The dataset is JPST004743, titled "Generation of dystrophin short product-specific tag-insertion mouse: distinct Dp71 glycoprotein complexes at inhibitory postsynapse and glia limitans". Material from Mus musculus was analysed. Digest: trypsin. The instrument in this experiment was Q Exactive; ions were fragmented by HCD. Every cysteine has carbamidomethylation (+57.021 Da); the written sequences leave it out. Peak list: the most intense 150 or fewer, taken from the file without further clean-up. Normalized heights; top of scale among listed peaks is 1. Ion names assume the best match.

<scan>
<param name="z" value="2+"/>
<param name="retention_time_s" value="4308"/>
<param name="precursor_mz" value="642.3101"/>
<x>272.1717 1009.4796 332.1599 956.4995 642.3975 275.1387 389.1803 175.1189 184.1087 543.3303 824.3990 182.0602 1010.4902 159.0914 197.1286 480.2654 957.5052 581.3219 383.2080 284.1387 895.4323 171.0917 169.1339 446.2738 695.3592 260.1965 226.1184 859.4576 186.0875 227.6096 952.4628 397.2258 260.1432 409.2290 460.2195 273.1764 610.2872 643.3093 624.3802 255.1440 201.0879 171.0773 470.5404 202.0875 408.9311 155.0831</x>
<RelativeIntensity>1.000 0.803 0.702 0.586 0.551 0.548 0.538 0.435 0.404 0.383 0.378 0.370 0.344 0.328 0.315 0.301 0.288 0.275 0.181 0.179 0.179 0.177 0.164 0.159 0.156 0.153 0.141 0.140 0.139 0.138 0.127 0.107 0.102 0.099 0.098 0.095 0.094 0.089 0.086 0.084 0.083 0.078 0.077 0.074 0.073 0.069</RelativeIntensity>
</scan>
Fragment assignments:
- y1 +R, 175.1189
- y2 +P, 272.1717
- y3 +H, 409.2290
- y4 +A, 480.2654
- y5 +T, 581.3219
- y6 +N, 695.3592
- y7 +E, 824.3990
- y8 +A, 895.4323
- y9 +G, 952.4628
- y10 +G, 1009.4796
- b2 +[Formyl]-FV, 275.1387
- b3 +G, 332.1599
- b4 +G, 389.1803
- b5 +A, 460.2195
- y2-NH3, 255.1440
- int(GGA), 186.0875
- int(AE), 201.0879
- y2 13C, 273.1764
- y10 13C, 1010.4902
Rank 1: [Formyl]-FVGGAENTAHPR (90%)
PTMs: formylation on the N-terminus; Chemical formula: C55H82N18O18; Monoisotopic mass: 1282.6054 Da; Precursor error: +0.2 ppm; Share of listed intensity explained: 54%; Species: Mus musculus; Neutral mass: 1282.606 Da; Order not shown by the fragments: F1-V2